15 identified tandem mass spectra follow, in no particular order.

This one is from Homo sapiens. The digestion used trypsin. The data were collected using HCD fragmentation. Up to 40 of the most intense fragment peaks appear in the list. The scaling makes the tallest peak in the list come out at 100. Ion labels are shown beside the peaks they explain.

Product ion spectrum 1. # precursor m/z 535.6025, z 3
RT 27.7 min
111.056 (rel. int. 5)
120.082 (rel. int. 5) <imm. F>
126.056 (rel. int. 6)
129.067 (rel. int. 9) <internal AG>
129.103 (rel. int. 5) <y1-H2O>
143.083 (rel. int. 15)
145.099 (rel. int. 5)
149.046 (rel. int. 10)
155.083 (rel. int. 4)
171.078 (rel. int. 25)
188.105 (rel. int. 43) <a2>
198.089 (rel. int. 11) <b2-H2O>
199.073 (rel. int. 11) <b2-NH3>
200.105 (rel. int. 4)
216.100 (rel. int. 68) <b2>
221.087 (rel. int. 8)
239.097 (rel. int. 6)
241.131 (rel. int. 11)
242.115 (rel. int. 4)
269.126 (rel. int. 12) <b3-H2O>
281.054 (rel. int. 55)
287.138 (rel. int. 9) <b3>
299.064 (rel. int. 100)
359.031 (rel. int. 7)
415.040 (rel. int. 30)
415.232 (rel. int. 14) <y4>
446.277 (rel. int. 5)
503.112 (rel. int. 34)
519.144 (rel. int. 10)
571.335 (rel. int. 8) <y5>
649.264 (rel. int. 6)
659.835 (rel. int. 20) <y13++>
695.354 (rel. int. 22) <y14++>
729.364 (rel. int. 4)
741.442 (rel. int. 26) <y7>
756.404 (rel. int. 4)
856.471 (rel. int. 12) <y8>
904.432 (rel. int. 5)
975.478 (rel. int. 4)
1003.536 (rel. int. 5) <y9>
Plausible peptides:
* NTAGGSNFDGLRPNGK, 0.90
Mods: none
Formula: C66H105N23O24

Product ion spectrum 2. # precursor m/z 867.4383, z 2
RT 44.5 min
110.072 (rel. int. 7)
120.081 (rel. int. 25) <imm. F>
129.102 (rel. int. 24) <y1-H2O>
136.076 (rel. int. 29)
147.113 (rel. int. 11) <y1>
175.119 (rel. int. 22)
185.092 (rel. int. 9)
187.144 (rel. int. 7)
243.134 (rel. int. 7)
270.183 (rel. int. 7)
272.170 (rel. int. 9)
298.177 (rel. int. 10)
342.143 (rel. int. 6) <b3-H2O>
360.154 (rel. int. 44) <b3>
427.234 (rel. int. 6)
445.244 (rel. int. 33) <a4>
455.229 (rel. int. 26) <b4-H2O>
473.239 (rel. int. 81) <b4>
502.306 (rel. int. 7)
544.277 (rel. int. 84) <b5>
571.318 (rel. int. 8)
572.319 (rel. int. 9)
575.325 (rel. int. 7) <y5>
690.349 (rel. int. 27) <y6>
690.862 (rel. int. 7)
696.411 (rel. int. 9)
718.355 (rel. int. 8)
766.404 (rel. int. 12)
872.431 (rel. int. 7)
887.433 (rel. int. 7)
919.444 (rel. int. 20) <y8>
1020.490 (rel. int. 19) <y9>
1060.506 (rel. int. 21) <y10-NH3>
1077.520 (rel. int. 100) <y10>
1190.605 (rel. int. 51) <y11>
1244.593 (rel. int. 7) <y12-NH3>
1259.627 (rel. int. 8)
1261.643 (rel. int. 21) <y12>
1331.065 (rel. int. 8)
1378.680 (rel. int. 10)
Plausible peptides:
* [Gln->pyro-Glu]-QFTLALGTTQDENGKK, 0.99
Mods: cyclisation to pyroglutamate on the N-terminus
Formula: C75H120N20O27

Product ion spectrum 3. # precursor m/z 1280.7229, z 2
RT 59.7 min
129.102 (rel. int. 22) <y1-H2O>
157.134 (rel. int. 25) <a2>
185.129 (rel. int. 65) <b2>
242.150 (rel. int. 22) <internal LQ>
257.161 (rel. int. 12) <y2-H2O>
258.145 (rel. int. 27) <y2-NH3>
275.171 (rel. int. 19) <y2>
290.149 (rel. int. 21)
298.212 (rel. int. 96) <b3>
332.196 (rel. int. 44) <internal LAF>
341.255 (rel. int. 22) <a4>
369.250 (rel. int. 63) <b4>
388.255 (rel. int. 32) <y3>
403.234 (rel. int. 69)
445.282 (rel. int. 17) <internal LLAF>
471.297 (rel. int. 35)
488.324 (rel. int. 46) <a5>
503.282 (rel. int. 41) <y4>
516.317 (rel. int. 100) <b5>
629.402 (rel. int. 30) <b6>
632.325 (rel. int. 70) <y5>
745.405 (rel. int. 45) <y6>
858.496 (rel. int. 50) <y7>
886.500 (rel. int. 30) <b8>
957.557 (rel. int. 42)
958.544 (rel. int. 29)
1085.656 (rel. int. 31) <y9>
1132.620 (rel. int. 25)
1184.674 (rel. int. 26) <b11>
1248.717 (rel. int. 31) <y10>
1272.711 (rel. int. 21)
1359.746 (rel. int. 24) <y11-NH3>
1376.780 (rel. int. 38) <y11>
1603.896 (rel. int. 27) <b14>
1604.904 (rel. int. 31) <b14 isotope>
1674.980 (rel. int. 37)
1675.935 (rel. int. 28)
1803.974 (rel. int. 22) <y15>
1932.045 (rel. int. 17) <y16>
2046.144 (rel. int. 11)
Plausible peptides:
* ALLAFLQEANIQYKVLIEDLQK, 0.99
Mods: none
Formula: C119H194N28O34

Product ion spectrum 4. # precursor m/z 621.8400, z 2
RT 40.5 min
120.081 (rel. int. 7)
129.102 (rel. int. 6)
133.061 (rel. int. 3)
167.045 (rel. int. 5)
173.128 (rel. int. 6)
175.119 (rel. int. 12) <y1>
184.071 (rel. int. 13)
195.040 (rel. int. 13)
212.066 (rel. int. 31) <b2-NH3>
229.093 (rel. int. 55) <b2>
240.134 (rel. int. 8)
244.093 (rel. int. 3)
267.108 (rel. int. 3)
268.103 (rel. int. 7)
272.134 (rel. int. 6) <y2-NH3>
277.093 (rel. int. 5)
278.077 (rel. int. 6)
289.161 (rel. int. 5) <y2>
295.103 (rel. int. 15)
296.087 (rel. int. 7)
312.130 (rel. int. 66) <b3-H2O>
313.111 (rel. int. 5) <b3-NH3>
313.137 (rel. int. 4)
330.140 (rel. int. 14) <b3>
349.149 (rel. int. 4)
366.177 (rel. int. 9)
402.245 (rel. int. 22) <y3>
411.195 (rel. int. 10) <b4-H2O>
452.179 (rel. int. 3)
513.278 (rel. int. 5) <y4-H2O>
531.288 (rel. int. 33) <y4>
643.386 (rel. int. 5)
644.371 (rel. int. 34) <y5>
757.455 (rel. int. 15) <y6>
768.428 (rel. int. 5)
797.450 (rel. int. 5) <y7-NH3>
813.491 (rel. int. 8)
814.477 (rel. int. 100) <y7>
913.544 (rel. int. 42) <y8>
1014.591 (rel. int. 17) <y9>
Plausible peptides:
* NNTVGLIQ[Deamidated]LNR, 0.99
Mods: deamidation on Q8
Formula: C52H91N17O18

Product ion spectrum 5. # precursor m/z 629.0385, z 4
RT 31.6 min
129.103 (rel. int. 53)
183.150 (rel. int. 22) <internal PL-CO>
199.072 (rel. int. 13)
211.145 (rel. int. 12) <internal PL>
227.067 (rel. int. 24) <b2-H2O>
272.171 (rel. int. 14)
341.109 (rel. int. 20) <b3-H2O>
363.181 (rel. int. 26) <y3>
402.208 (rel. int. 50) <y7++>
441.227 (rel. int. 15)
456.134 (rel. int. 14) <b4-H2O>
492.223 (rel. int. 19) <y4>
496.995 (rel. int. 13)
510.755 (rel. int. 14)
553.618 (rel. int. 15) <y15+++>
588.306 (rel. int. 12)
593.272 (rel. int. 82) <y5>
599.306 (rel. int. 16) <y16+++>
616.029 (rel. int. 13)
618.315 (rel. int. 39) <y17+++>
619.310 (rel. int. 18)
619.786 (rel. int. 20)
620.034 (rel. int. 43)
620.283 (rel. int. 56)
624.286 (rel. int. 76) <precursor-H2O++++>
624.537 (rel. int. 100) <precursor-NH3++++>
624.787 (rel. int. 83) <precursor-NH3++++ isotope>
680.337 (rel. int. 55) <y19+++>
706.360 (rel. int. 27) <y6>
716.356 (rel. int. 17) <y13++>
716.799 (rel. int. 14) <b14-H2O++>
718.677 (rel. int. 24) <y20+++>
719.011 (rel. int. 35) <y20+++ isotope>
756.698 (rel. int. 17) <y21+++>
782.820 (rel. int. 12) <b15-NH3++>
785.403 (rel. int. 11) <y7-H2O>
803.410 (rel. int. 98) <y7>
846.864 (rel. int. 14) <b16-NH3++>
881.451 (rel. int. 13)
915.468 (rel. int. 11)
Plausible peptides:
* EDNDGEGHARPQSGMKPLTEGMR at M+1, 0.90
Mods: none
Formula: C100H162N34O38S2

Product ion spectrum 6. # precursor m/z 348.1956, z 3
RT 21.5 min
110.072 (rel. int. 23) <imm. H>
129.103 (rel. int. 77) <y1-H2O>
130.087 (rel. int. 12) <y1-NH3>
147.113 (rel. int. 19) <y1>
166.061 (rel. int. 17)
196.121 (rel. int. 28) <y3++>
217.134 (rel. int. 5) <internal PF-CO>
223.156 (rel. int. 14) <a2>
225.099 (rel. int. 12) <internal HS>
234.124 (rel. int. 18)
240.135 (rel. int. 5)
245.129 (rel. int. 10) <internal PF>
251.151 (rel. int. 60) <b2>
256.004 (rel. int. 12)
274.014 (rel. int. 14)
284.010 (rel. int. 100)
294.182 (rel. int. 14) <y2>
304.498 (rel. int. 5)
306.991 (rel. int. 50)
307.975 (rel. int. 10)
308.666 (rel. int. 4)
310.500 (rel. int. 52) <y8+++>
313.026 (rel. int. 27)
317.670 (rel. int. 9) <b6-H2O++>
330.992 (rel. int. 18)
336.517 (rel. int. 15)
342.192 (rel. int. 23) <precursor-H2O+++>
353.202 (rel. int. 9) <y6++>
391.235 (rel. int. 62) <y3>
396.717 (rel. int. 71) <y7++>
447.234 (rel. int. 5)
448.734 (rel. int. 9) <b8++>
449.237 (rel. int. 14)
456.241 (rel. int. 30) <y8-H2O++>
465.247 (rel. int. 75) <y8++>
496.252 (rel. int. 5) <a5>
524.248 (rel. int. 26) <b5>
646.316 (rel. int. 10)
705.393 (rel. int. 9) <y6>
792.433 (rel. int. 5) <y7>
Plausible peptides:
* LHSGEKPFK, 0.90
* IHSGEKPFK, 0.05
Mods: none
Formula: C48H75N13O13

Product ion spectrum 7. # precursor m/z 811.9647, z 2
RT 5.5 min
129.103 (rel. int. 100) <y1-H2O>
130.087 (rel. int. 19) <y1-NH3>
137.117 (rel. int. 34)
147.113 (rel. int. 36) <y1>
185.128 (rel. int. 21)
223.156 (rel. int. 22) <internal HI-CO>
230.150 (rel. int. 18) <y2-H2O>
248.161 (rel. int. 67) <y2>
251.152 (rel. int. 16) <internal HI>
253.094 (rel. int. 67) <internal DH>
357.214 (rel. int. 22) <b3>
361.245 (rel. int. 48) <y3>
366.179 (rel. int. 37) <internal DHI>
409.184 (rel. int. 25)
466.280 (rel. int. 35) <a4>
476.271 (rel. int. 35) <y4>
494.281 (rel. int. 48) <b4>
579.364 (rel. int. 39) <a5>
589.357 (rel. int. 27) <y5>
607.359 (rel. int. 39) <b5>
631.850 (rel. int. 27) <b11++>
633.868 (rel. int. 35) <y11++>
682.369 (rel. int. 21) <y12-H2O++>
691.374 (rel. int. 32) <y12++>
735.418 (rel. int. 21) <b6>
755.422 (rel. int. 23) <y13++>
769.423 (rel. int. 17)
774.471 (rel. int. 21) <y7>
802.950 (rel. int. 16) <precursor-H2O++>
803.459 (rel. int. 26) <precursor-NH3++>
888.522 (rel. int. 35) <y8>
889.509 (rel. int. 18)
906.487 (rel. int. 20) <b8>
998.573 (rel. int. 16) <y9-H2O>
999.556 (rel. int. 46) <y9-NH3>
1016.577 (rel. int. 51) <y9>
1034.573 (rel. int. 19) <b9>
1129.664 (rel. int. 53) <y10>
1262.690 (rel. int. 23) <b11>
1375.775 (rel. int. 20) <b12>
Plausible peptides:
* IKDHIQNGKLDLTK, 0.99
Mods: none
Formula: C71H123N21O22

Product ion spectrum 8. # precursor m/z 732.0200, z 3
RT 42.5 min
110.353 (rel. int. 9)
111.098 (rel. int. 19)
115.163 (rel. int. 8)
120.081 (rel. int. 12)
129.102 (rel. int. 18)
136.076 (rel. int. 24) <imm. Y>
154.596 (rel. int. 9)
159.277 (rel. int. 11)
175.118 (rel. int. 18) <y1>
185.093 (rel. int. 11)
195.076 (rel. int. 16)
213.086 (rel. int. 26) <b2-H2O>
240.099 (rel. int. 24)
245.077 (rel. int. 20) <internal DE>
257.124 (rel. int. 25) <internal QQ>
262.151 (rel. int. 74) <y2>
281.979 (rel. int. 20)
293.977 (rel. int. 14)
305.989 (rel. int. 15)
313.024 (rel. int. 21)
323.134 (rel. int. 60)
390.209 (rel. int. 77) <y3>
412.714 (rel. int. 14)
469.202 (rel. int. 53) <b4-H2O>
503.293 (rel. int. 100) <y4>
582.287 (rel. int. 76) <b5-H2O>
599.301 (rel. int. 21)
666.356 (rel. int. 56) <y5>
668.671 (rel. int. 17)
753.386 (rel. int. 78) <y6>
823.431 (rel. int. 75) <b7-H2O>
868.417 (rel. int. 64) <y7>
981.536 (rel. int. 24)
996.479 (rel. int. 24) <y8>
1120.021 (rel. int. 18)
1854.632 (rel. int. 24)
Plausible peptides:
* [Acetyl]-TSQQLQLIDEQDSYIQSR, 0.90
Mods: acetylation on the N-terminus
Formula: C92H148N26O36

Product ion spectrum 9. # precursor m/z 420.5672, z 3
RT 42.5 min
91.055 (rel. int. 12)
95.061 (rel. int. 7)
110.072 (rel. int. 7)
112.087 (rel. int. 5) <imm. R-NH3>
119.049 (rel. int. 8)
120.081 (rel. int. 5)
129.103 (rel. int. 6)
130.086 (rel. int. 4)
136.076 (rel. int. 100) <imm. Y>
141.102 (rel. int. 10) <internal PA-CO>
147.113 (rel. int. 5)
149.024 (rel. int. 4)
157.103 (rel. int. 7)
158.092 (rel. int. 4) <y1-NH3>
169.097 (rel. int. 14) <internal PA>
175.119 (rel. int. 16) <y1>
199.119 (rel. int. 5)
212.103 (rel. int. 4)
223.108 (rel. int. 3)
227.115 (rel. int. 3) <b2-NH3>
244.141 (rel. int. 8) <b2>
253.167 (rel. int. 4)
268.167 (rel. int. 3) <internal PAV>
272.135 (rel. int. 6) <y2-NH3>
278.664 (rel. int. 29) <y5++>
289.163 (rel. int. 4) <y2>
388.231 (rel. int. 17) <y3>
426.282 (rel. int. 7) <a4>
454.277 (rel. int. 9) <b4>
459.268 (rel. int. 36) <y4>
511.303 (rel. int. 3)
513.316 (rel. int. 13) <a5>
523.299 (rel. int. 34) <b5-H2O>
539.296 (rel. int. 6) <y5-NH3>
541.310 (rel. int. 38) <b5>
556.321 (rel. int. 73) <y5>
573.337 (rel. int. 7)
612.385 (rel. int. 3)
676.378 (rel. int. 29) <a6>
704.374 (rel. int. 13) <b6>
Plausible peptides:
* RSPLSYPAVNR, 0.99
Mods: none
Formula: C55H90N18O16

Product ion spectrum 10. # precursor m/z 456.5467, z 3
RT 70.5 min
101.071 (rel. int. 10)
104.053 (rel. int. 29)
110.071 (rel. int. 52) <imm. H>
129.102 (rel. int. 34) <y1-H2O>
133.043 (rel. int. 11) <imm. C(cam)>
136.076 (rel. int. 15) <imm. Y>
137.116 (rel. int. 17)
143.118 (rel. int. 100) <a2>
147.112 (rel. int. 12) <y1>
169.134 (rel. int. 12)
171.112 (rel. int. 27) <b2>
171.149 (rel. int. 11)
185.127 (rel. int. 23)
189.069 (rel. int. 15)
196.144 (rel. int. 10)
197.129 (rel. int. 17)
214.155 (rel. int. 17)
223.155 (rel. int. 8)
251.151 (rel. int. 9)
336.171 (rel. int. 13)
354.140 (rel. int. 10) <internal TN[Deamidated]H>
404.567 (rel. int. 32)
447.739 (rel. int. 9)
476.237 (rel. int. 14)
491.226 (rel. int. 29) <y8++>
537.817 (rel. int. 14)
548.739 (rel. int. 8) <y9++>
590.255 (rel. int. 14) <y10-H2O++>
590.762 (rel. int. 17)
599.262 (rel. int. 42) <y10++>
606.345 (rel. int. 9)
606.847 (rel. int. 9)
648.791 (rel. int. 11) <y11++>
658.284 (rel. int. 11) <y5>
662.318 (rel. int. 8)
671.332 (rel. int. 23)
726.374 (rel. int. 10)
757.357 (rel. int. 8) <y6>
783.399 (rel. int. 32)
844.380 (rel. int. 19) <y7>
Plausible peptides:
* AVTN[Deamidated]HSVYC[Carbamidomethyl]STK, 0.99
Mods: deamidation on N4 and carbamidomethylation on C9
Formula: C57H90N16O21S

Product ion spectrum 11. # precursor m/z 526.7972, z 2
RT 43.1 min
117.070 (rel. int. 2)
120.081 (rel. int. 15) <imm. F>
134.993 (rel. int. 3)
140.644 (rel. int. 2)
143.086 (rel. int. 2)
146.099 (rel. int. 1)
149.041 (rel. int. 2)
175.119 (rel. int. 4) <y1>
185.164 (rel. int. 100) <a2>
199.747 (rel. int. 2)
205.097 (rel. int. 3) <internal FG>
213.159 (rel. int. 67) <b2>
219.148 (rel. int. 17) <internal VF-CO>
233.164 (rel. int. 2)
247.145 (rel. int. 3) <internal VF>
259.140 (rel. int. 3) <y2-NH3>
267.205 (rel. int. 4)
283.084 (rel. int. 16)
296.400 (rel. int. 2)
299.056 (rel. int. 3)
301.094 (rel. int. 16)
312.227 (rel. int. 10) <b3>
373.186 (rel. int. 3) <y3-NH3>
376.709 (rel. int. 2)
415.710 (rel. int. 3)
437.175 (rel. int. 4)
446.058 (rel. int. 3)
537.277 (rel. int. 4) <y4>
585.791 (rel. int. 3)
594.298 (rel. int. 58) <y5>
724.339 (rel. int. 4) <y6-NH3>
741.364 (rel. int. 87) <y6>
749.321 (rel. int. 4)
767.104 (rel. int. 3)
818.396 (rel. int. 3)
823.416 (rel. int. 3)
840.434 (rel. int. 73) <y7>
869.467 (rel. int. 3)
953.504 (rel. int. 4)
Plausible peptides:
* VIVFGFNTR, 0.99
Mods: none
Formula: C50H77N13O12

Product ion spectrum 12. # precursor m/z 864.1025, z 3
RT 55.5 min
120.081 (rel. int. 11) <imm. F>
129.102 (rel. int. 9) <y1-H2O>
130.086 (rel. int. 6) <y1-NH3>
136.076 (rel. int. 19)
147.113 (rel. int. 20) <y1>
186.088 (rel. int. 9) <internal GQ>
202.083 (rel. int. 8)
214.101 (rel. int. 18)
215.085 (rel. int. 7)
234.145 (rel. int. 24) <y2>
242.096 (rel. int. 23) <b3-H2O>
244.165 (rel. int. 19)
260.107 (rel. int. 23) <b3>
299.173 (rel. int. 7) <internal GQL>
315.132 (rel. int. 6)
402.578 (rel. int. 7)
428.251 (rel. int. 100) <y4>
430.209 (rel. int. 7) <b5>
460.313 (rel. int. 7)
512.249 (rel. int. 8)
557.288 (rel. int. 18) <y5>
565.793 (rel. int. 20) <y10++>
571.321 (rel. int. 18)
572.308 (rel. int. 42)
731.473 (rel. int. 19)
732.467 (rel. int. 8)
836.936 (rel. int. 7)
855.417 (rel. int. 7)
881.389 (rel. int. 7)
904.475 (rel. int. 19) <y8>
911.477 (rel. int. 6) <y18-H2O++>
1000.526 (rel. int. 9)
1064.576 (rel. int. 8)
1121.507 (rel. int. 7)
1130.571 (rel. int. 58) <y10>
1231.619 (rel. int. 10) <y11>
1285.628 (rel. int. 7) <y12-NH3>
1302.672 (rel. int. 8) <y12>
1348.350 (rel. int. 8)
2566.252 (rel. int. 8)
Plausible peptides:
* GAMVASFSPAAGQLATPESFIEPPSK, 0.90
Mods: none
Formula: C116H180N28O37S

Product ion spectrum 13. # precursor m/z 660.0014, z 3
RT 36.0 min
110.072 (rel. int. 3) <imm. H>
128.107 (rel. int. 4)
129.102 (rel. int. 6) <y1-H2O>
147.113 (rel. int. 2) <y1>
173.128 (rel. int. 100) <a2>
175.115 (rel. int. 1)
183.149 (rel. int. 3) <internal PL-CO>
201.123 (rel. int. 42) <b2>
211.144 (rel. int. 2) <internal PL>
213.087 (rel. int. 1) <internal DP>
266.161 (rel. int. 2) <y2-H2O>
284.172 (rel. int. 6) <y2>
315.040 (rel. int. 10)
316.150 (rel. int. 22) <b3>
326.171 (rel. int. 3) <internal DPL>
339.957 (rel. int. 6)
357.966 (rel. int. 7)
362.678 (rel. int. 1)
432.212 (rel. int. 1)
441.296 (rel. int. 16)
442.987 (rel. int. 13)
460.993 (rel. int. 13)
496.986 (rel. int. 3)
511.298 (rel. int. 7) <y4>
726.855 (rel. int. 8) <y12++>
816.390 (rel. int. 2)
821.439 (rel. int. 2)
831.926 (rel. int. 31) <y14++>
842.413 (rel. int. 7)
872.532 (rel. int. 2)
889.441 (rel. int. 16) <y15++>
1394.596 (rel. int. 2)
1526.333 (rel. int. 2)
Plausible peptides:
* TVDPLPLREDSEDNIHK, 0.90
Mods: none
Formula: C84H136N24O31

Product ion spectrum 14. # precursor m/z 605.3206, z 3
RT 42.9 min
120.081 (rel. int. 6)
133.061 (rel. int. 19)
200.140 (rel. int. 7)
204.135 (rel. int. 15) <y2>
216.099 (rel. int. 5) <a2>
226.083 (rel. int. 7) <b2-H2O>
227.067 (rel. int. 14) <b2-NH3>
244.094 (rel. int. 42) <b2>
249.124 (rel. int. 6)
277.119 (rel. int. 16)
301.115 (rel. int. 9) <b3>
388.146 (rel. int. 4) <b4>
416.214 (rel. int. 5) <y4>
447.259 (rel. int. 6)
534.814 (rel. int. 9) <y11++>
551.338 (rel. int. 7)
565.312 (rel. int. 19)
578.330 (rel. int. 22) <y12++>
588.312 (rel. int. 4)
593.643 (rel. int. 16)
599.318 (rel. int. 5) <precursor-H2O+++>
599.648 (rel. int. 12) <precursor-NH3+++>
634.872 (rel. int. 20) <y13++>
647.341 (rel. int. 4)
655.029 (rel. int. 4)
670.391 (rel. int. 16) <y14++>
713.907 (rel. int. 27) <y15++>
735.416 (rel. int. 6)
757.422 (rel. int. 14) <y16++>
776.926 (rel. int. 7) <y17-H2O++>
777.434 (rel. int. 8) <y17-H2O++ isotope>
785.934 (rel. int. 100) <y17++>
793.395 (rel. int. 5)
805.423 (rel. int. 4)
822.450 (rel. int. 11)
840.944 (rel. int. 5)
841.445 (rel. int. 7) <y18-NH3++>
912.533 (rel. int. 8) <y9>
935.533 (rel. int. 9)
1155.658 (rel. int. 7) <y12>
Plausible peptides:
* DQGSSALSGVGGIRLPN[Deamidated]GK, 0.99
Mods: deamidation on N17
Formula: C75H128N24O28

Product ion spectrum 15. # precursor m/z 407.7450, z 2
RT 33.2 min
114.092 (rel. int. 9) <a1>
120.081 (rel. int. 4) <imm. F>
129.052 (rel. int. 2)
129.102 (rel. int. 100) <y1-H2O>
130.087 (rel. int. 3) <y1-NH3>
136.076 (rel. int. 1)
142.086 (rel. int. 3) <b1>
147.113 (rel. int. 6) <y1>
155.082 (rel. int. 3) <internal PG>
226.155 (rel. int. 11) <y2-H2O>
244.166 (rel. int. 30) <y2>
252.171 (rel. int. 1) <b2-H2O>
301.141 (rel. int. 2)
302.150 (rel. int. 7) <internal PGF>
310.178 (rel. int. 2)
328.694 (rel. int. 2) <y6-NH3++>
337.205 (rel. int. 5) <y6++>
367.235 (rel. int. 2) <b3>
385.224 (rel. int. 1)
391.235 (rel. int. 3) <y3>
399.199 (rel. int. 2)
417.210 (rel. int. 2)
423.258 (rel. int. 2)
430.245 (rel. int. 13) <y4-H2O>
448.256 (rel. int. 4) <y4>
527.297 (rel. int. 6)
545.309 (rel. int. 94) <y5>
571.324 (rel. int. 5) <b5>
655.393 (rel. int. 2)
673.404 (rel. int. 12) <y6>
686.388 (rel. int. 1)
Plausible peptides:
* [Acetyl]-VKPGFPK, 0.99
Mods: acetylation on the N-terminus
Formula: C40H63N9O9